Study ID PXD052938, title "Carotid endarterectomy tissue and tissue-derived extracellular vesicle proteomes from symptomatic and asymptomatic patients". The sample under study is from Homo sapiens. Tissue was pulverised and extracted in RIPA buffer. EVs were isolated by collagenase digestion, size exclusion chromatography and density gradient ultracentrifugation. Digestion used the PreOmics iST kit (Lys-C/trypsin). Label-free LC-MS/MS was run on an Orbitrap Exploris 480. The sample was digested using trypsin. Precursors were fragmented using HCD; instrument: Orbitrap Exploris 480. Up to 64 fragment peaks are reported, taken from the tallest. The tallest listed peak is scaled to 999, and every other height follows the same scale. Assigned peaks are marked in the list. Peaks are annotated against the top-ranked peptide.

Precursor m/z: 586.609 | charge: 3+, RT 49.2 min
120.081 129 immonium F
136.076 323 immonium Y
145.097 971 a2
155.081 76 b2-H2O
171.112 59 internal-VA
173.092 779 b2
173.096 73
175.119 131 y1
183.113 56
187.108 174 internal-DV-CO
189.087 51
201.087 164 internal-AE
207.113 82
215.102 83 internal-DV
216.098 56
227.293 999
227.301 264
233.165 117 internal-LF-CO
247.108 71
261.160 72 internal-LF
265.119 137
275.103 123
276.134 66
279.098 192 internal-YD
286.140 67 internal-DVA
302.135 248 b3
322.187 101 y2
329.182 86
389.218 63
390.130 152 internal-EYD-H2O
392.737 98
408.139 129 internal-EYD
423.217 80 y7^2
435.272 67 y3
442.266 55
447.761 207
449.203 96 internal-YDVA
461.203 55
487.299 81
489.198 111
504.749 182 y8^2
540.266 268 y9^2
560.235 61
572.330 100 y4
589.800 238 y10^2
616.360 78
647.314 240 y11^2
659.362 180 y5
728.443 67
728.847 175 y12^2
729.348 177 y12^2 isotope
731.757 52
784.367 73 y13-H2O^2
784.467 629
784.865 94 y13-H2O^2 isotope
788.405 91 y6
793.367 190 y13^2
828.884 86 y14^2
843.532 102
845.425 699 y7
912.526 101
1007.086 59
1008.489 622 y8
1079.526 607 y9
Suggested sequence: TAEYDVAYGESHLFR, probability 99%
Chemical formula: C79H112N20O26
Calculated mass: 1756.8057 Da
Share of listed intensity explained: 68%
Backbone bonds with an ion: 14 of 14
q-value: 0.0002
Neutral mass: 1756.805 Da
Order not shown by the fragments: none
Likely also present: NTLLIAGLQAR, charge 2, m/z 585.35; its peaks: 216.10 -> b2 | 329.18 -> b3 | 442.27 -> b4 | 487.30 -> y4 | 728.44 -> y7